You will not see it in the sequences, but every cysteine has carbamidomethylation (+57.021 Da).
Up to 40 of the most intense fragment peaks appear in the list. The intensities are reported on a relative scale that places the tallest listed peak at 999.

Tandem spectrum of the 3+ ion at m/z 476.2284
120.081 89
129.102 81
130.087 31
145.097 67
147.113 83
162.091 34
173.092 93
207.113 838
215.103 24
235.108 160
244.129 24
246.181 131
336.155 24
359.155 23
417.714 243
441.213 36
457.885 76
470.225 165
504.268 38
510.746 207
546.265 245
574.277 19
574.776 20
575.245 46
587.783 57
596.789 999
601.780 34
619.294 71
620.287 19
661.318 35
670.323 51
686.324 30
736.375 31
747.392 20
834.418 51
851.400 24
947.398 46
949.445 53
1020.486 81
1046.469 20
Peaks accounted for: [(147.113, "y1"), (246.181, "y2"), (504.268, "y4"), (619.294, "y5"), (747.392, "y6"), (834.418, "y7"), (417.714, "y7++"), (949.445, "y8"), (1020.486, "y9"), (510.746, "y9++"), (546.265, "y10++"), (596.789, "y11++"), (670.323, "y12++"), (235.108, "b2"), (336.155, "b3"), (129.102, "y1-H2O"), (130.087, "y1-NH3"), (587.783, "y11-H2O++"), (661.318, "y12-H2O++"), (575.245, "b6-H2O"), (207.113, "a2"), (470.225, "prec-H2O+++"), (145.097, "int TA-CO"), (173.092, "int TA"), (244.129, "int KD"), (359.155, "int TAAD"), (120.081, "imm. F")]
Top candidate: SFTAADSKDEEVK (very strong, 99%)
Mods: none
Monoisotopic mass: 1425.6624 Da
Explained intensity: 91%

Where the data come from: Experimental condition: run type: standard. Note that fragmentation was by HCD. Origin: chemical peptide synthesis.